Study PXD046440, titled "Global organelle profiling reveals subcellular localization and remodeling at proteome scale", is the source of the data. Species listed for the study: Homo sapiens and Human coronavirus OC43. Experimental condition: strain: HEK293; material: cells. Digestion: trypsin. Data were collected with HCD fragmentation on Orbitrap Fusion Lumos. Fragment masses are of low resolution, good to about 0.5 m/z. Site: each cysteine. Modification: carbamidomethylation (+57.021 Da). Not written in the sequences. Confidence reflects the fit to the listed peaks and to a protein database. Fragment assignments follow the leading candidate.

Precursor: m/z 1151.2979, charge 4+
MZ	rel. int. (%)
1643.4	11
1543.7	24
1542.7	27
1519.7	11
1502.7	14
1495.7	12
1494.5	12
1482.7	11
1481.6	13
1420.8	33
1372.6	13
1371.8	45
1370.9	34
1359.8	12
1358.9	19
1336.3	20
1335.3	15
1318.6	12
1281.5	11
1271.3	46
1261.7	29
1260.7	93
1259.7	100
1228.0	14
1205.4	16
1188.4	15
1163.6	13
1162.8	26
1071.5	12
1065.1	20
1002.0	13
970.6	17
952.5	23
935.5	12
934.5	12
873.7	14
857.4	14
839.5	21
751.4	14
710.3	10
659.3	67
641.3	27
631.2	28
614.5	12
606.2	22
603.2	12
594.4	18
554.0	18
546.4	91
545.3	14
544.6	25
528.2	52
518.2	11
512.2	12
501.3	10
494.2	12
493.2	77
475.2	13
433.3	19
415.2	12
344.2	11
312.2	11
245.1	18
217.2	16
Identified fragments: 934.5 [y8], 1259.7 [y11 +PVE], 1358.9 [y12 +V], 1495.7 [y13 +H], 1002.0 [y17^2], 1335.3 [y23^2], 1370.9 [y24^2 +A], 1542.7 [y27^2 +PFV], 554.0 [b9^2], 1205.4 [b10 +V], 1318.6 [b11 +I], 1519.7 [b13 +SN], 710.3 [b6-NH3], 1502.7 [b13-NH3], 1162.8 [y10 or y20^2], 1260.7 [y11+i], 1359.8 [y12+i]
Possible identities:
1. QGCHPFYESVISNPFVAESEGTYDTYQHVPVESFAEVLLR | 90%
Modifications: only the fixed ones; Formula: C208H301N51O66S; Error: +3.0 ppm; Intensity explained: 30%; Bonds covered: 11 of 39; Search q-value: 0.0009; Source protein: NBAS subunit of NRZ tethering complex (NBAS, A2RRP1); Residues: 1470-1509; Taxon: Homo sapiens; Measured neutral mass: 4601.162 Da; Residues whose order the peaks leave open: Q1-S9, S12-N13, P14-V16, E18-Y23, D24-Q27, P30-E32, S33-R40